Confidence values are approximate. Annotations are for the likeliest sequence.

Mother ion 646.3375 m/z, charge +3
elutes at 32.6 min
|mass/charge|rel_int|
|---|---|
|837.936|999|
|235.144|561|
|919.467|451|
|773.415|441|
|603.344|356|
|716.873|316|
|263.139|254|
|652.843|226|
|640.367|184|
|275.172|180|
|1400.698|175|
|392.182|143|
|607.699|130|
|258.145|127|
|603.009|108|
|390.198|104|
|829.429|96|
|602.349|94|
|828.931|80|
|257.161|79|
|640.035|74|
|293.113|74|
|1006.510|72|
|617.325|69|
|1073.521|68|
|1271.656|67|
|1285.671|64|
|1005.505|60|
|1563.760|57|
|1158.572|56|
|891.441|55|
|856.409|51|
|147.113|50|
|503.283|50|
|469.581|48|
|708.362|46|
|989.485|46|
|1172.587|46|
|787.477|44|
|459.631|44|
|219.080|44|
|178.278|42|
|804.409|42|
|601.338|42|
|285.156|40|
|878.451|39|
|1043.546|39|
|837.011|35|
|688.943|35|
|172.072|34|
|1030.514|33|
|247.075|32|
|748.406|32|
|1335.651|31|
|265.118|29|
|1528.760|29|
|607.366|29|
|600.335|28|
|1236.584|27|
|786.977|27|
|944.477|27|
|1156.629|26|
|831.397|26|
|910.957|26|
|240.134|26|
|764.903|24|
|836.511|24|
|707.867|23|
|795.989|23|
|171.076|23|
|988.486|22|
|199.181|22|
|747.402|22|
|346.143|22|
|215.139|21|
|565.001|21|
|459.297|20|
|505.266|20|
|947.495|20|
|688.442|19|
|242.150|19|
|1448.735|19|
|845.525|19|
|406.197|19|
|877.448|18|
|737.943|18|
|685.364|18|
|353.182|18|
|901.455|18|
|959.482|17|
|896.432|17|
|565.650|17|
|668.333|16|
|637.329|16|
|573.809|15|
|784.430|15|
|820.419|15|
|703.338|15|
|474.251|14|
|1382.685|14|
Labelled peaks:
- 147.113: y1 +K
- 275.172: y2 +Q
- 390.198: y3 +D
- 503.283: y4 +I
- 602.349: y5 +V
- 804.409: y7 +SD
- 891.441: y8 +S
- 573.809: y10^2 +RV
- 617.325: y11^2 +S
- 652.843: y12^2 +A
- 716.873: y13^2 +Q
- 773.415: y14^2 +L
- 837.936: y15^2 +E
- 919.467: y16^2 +Y
- 263.139: b2 +VY
- 392.182: b3 +E
- 505.266: b4 +L
- 947.495: b8
- 474.251: b8^2
- 1335.651: b12
- 668.333: b12^2
- 257.161: y2-18
- 258.145: y2-17
- 707.867: y13-18^2
- 708.362: y13-17^2
- 764.903: y14-17^2
- 828.931: y15-18^2
- 829.429: y15-17^2
- 910.957: y16-17^2
- 235.144: a2
- 242.150: int. LQ
- 265.118: int. YE-28
- 293.113: int. YE
- 406.197: int. YEL
Suggested sequence: VYELQASRVSSDVIDQK, probability 99%
Mods: none; Chemical formula: C83H137N23O30; Precursor mass error: +0.3 ppm; Matched intensity: 62%; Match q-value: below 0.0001; Precursor neutral mass: 1935.991 Da; Order not fixed by the main ion series: S11-D12

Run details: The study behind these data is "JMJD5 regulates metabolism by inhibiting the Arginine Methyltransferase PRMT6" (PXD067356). Species in the dataset: Homo sapiens and Mus musculus. The sample: genotype: JMJD5 catalytically dead mutant. The peptides result from digestion with trypsin. Note that the data were acquired on Orbitrap Fusion Lumos with HCD fragmentation.